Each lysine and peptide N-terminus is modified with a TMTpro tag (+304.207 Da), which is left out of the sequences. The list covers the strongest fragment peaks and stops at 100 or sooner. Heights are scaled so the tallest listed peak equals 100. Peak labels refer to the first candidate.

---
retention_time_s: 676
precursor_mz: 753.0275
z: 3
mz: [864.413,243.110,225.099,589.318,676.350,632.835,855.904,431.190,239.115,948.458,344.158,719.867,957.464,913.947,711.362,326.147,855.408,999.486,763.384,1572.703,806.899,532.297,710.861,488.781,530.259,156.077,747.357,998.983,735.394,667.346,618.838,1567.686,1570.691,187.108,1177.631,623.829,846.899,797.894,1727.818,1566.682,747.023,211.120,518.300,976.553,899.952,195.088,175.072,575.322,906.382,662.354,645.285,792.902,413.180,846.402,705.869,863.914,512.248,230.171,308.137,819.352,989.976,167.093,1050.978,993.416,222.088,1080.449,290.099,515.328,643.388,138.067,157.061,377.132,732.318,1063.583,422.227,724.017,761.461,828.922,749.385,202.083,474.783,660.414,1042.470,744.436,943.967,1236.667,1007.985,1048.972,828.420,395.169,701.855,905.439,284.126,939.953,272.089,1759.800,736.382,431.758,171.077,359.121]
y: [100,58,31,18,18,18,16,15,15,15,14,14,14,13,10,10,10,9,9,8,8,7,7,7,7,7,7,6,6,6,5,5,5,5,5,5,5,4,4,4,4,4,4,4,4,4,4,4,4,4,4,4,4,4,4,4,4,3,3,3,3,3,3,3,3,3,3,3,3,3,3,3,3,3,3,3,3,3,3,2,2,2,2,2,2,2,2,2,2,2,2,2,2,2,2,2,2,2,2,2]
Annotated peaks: 243.110 is y2; 344.158 is y3; 431.190 is y4; 530.259 is y5; 645.285 is y6; 732.318 is y7; 819.352 is y8; 906.382 is y9; 993.416 is y10; 1080.449 is y11; 660.414 is b3; 761.461 is b4; 431.758 is b5^2+; 976.553 is b6; 488.781 is b6^2+; 1063.583 is b7; 532.297 is b7^2+; 1177.631 is b8; 589.318 is b8^2+; 632.835 is b9^2+; 676.350 is b10^2+; 719.867 is b11^2+; 763.384 is b12^2+; 806.899 is b13^2+; 1727.818 is b14; 864.413 is b14^2+; 913.947 is b15^2+; 957.464 is b16^2+; 1007.985 is b17^2+; 225.099 is y2-H2O; 326.147 is y3-H2O; 413.180 is y4-H2O; 512.248 is y5-H2O; 515.328 is b2-NH3; 643.388 is b3-NH3; 744.436 is b4-NH3; 623.829 is b9-H2O^2+; 667.346 is b10-H2O^2+; 710.861 is b11-H2O^2+; 797.894 is b13-H2O^2+; 855.408 is b14-H2O^2+; 855.904 is b14-NH3^2+; 905.439 is b15-NH3^2+; 948.458 is b16-H2O^2+; 998.983 is b17-H2O^2+; 747.023 is precursor-H2O^3+; 747.357 is precursor-NH3^3+; 157.061 is internal SS-H2O; 175.072 is internal SS; 187.108 is internal VS; 202.083 is internal NS; 211.120 is internal TH-CO; 239.115 is internal TH; 272.089 is internal SSD-H2O; 290.099 is internal SSD; 377.132 is internal SSSD; 711.362 is b11-H2O^2+ 13C; 999.486 is b17-H2O^2+ 13C
Proposed sequence: RAQTTNSNSSSSSDVSTHS, 99%
Mods: only the fixed ones | Chemical formula: C81[13C]7H146N28[15N]2O39 | Calculated mass: 2256.0539 Da | Intensity explained: 80% | Backbone bonds with an ion: 15 of 18 | Protein match: CLIP-associating protein 1 (Clasp1, Q80TV8) | Protein positions: 1517-1535 | Protein's organism: Mus musculus

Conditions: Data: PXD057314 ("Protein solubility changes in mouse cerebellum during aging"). Sample from Mus musculus. The study examines how protein solubility in mouse cerebellum changes with age, profiling soluble and insoluble (insolubilome) tissue fractions. Samples were pooled in one 18-plex TMT set, and each run is one basic pH reverse phase fraction of that pooled mix. Sample conditions: run type: fraction series; material: cerebellum; fraction: 30. Digestion protease: trypsin. Fragmentation by HCD; spectra measured on Orbitrap Exploris 480.